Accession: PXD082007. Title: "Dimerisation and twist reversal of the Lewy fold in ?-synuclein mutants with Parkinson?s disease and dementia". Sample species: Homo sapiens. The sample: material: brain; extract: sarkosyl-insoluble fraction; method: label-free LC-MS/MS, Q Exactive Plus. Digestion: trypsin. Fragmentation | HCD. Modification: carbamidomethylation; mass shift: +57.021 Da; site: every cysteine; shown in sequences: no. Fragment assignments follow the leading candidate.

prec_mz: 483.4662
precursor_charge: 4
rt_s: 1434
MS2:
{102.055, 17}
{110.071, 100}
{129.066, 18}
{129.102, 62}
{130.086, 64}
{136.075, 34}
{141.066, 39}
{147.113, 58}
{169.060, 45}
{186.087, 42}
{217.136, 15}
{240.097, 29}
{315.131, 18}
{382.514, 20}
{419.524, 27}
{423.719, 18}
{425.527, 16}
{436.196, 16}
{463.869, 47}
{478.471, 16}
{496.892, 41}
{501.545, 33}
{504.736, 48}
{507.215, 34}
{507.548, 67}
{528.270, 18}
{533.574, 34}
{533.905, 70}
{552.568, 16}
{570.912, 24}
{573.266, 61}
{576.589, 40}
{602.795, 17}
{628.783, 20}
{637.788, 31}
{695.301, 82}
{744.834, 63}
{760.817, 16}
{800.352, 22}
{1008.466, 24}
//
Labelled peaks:
y1	147.113
y9	1008.466
y9²⁺	504.736
y10²⁺	573.266
y10³⁺	382.514
y11²⁺	637.788
y11³⁺	425.527
y12²⁺	695.301
y12³⁺	463.869
y13²⁺	744.834
y13³⁺	496.892
b2	186.087
b3	315.131
y1-H2O	129.102
y1-NH3	130.086
y11-H2O²⁺	628.783
y14-NH3²⁺	800.352
b2-NH3	169.060
internal-GA	129.066
imm. E	102.055
imm. H	110.071
Call: ANEQVDEHGCSWRSGAK [very strong]
Modified residues: only the fixed ones
Elemental formula: C78H119N27O29S
Calculated mass: 1929.8388 Da
Precursor mass error: -1.6 ppm
Share of listed intensity explained: 61%
From protein: Leucine--tRNA ligase, mitochondrial (LARS2, Q15031)
Position in protein: 216-232
Organism: Homo sapiens
Measured neutral mass: 1929.836 Da